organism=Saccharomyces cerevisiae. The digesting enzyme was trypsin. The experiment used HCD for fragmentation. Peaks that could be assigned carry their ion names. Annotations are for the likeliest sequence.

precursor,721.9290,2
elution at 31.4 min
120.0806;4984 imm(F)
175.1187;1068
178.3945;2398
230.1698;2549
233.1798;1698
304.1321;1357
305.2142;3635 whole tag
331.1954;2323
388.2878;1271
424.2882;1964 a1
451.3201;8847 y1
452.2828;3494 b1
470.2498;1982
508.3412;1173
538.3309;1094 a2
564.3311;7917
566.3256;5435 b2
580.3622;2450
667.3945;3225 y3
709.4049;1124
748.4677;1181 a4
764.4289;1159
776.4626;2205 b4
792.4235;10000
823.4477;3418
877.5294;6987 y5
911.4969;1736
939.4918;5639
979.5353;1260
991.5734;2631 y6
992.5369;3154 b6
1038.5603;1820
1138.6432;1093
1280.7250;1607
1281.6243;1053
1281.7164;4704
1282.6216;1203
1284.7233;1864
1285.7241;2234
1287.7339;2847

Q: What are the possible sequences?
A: {"[+304.2071]-FNPLTDK[+304.2071]": 0.85}